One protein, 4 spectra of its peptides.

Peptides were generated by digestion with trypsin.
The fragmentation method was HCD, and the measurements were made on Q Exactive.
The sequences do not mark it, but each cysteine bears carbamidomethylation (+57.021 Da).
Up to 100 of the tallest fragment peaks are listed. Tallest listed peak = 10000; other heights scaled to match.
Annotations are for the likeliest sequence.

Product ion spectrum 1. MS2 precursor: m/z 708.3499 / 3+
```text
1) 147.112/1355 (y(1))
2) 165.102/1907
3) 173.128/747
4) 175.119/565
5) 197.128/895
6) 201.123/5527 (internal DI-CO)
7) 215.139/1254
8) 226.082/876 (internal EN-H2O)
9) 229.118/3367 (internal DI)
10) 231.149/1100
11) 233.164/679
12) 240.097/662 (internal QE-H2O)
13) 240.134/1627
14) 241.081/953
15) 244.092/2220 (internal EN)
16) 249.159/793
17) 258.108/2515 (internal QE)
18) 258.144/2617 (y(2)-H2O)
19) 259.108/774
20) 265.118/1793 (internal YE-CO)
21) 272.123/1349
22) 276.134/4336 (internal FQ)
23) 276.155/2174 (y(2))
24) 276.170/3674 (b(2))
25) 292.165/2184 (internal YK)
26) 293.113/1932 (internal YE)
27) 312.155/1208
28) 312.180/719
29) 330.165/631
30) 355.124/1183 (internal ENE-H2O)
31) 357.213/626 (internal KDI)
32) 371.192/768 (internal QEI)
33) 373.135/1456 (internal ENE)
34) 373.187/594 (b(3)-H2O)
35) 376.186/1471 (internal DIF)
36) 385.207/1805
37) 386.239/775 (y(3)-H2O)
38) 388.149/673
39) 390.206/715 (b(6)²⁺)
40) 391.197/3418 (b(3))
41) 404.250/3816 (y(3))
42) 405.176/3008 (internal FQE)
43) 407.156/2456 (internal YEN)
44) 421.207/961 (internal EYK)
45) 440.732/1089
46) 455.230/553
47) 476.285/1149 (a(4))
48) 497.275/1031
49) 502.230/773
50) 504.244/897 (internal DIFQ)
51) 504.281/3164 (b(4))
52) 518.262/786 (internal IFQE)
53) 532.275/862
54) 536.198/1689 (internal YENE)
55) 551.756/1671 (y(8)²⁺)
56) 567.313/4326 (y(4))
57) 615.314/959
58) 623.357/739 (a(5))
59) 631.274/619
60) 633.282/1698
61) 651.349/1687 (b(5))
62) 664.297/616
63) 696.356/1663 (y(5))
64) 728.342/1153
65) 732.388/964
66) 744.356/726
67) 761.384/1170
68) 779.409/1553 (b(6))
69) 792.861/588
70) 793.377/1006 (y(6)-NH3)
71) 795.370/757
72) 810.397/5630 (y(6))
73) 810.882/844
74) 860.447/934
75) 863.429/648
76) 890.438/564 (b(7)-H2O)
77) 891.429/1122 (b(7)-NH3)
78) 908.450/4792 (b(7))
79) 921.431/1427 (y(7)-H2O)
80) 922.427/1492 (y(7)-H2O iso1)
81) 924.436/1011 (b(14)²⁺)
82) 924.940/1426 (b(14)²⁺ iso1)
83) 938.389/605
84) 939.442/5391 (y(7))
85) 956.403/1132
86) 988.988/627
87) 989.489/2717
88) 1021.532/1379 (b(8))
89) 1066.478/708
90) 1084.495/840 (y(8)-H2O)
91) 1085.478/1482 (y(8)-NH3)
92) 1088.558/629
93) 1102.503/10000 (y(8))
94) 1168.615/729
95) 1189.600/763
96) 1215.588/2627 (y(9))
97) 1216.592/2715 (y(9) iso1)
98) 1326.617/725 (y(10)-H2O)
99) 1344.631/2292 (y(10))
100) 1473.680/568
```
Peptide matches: {"FKDIFQEIYENEYKEK": "confident, 99%"}

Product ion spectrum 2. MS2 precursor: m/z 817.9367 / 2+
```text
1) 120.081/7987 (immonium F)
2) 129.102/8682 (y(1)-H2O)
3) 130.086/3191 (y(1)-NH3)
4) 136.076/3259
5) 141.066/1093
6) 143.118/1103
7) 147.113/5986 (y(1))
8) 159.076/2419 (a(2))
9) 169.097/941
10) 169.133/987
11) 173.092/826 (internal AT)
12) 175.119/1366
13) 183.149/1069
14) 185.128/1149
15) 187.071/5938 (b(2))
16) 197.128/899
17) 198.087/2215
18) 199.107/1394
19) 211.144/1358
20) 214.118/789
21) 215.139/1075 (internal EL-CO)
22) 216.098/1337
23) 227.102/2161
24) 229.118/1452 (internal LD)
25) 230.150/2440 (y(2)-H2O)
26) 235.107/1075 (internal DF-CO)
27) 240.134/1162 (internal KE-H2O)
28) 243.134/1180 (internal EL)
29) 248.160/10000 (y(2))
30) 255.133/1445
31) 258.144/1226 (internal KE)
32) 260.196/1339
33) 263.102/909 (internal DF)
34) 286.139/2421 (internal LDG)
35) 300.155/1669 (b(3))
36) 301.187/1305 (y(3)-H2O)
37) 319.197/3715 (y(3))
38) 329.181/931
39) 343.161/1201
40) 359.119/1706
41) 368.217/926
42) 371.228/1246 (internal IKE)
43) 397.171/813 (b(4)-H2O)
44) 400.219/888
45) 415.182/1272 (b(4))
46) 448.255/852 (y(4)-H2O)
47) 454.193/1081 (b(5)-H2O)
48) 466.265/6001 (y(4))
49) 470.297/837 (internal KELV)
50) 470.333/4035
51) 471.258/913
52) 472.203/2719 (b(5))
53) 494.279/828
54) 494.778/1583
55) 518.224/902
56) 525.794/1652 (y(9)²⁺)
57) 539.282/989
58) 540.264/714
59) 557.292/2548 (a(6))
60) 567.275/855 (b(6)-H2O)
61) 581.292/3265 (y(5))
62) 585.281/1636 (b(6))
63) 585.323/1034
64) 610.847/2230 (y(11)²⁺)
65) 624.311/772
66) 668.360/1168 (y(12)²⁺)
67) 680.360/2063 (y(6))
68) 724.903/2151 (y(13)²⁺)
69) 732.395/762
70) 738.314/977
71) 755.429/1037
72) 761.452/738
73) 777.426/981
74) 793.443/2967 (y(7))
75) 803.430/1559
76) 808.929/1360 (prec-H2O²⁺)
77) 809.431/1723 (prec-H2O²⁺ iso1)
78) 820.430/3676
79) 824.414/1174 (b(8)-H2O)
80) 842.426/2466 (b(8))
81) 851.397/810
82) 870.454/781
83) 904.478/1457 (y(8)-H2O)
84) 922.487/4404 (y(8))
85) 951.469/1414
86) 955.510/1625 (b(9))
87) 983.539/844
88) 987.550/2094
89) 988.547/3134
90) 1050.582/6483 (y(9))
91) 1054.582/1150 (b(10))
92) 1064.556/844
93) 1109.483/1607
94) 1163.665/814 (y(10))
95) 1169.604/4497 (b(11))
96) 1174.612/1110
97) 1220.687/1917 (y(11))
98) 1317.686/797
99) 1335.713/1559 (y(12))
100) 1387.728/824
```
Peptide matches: {"GELDGIKELVDFATK": "confident, 99%"}

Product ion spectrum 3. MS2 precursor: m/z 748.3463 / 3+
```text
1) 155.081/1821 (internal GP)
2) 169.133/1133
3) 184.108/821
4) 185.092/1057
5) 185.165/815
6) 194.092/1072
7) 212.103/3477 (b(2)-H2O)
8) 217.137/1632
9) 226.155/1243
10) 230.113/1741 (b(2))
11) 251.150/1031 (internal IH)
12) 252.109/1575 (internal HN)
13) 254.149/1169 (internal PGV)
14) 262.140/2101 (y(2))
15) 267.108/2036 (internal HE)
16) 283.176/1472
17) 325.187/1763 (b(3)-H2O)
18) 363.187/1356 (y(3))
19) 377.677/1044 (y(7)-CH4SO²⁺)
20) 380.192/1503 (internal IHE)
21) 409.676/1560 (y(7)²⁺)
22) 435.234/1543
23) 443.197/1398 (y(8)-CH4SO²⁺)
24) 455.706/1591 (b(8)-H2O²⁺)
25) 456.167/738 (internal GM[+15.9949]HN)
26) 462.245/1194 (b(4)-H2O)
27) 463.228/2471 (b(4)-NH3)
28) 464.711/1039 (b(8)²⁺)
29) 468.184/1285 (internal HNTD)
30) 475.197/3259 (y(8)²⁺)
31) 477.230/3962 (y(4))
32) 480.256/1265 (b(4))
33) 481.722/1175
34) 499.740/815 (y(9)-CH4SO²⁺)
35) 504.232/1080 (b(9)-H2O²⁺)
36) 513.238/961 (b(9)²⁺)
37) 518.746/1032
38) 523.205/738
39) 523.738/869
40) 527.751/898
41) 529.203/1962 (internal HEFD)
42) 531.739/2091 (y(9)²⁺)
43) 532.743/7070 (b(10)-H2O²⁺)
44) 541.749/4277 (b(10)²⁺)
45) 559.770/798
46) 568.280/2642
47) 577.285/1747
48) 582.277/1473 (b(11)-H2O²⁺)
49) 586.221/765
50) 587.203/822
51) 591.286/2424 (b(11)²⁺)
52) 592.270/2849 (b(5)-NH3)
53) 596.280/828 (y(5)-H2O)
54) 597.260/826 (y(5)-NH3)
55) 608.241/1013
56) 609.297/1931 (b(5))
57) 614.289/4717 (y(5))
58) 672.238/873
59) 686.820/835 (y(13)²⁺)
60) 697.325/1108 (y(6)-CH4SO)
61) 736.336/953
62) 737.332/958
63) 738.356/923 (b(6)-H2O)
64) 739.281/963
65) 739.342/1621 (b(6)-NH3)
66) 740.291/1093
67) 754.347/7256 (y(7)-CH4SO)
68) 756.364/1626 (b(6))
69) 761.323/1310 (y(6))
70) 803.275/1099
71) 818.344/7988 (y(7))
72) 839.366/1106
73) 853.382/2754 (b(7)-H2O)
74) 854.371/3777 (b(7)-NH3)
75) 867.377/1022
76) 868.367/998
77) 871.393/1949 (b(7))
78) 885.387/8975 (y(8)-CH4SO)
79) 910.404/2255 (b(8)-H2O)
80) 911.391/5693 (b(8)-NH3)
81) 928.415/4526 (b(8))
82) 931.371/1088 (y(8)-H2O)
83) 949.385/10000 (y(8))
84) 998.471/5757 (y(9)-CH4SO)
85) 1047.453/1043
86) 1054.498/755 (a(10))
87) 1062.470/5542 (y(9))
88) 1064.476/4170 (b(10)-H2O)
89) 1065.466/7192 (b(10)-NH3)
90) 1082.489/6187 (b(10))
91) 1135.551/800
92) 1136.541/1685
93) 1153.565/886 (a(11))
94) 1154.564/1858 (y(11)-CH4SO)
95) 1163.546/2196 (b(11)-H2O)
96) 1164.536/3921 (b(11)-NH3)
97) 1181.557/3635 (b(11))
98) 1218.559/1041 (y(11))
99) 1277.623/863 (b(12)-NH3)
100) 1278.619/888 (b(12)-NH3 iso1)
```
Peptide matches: {"QTIHEFDGPGVIMGM[+15.9949]HNTDK": "confident, 99%"}

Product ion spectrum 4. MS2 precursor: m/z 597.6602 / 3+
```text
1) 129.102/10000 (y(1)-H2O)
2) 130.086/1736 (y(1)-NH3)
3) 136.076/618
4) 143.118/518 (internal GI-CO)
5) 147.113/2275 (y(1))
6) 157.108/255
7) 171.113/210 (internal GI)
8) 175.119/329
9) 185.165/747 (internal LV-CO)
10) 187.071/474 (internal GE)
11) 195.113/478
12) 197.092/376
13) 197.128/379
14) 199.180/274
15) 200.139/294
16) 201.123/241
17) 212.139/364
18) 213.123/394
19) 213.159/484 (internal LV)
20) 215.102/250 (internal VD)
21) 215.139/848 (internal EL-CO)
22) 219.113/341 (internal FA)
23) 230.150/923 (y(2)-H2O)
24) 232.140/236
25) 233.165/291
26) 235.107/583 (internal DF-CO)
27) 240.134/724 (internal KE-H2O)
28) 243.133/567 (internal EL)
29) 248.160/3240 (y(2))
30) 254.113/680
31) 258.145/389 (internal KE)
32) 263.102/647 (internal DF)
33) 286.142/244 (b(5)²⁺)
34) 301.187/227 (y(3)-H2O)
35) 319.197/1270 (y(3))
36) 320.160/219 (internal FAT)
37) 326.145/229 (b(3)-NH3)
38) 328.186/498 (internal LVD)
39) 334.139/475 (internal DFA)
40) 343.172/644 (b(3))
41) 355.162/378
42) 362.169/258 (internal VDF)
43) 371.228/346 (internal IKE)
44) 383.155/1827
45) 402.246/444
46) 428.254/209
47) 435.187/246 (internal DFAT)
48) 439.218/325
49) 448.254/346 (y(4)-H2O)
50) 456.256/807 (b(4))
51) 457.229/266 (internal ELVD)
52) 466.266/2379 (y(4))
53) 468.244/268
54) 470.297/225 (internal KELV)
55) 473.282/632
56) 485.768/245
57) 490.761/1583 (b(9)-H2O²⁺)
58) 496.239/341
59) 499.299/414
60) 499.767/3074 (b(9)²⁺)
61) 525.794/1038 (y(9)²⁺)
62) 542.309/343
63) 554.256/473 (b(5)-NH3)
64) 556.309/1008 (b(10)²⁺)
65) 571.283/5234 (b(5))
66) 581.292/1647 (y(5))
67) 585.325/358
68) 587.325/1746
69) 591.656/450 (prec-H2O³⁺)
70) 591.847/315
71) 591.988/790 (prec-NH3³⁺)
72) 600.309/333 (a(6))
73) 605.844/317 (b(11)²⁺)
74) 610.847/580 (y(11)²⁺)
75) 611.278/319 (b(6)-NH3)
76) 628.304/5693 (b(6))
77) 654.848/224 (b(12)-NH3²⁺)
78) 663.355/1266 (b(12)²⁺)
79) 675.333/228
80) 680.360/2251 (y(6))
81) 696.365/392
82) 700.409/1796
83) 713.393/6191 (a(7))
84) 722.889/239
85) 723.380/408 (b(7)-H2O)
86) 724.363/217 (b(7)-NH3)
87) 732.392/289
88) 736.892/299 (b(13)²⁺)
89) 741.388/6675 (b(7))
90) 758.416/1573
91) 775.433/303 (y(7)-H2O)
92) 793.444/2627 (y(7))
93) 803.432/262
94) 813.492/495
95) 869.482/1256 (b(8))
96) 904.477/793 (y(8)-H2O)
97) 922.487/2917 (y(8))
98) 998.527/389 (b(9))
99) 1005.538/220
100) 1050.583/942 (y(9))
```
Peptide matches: {"RGELDGIKELVDFATK": "confident, 99%"}

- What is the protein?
  Isocitrate dehydrogenase [NADP] (Cthe_0285, A3DC45, Acetivibrio thermocellus).

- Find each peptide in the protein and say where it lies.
  QTIHEFDGPGVIMGMHNTDK (166-185), FKDIFQEIYENEYKEK (221-236), RGELDGIKELVDFATK (340-355), GELDGIKELVDFATK (341-355).

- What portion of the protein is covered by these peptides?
  Out of 402 residues, 52; that is 13%.